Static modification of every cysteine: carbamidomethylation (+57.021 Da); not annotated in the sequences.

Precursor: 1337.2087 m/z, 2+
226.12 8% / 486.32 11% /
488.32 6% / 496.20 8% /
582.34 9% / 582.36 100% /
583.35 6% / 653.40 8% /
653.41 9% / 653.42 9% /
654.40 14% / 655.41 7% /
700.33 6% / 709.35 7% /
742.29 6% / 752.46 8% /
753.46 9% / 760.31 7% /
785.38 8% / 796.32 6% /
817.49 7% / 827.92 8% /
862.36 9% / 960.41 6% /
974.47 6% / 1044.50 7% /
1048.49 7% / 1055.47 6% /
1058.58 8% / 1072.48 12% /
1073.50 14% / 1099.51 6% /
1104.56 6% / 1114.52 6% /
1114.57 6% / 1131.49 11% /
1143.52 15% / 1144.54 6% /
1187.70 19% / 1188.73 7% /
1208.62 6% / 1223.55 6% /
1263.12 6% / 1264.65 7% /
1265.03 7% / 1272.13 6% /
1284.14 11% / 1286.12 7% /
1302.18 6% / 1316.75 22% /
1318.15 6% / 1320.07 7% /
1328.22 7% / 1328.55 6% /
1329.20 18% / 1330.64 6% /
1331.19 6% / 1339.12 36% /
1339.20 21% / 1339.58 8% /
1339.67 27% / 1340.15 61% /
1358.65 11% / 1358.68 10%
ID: GSEVADSNAQIATLEPQPLVAPPQIK (prob. 90%)
Modified residues: none
Chemical formula: C117H193N31O40
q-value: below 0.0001
Observed mass: 2672.403 Da
Stretches of unproven order: G1-N8, A9-I11, T13-L14, P16-L19, P22-K26
Ions assigned:
226.12 8% <unknown> / 486.32 11% <unknown> /
488.32 6% <unknown> / 496.20 8% <unknown> /
582.34 9% <unknown> / 582.36 100% <y5> /
583.35 6% <unknown> / 653.40 8% <y6> /
653.41 9% <unknown> / 653.42 9% <unknown> /
654.40 14% <unknown> / 655.41 7% <unknown> /
700.33 6% <unknown> / 709.35 7% <unknown> /
742.29 6% <b8-H2O> / 752.46 8% <y7> /
753.46 9% <unknown> / 760.31 7% <b8> /
785.38 8% <unknown> / 796.32 6% <unknown> /
817.49 7% <unknown> / 827.92 8% <unknown> /
862.36 9% <unknown> / 960.41 6% <unknown> /
974.47 6% <unknown> / 1044.50 7% <unknown> /
1048.49 7% <unknown> / 1055.47 6% <b11-NH3> /
1058.58 8% <unknown> / 1072.48 12% <b11> /
1073.50 14% <unknown> / 1099.51 6% <unknown> /
1104.56 6% <unknown> / 1114.52 6% <unknown> /
1114.57 6% <unknown> / 1131.49 11% <unknown> /
1143.52 15% <b12> / 1144.54 6% <unknown> /
1187.70 19% <y11> / 1188.73 7% <unknown> /
1208.62 6% <unknown> / 1223.55 6% <unknown> /
1263.12 6% <unknown> / 1264.65 7% <unknown> /
1265.03 7% <unknown> / 1272.13 6% <unknown> /
1284.14 11% <unknown> / 1286.12 7% <unknown> /
1302.18 6% <unknown> / 1316.75 22% <y12> /
1318.15 6% <unknown> / 1320.07 7% <unknown> /
1328.22 7% <unknown> / 1328.55 6% <unknown> /
1329.20 18% <unknown> / 1330.64 6% <unknown> /
1331.19 6% <unknown> / 1339.12 36% <unknown> /
1339.20 21% <unknown> / 1339.58 8% <unknown> /
1339.67 27% <unknown> / 1340.15 61% <unknown> /
1358.65 11% <unknown> / 1358.68 10% <unknown>

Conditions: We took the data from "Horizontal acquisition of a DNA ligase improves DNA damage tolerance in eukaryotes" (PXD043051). The sample is from Adineta vaga. Sample conditions: material: whole animal soluble protein extract. Proteins were proteolysed with trypsin. Analysis was carried out on timsTOF Pro.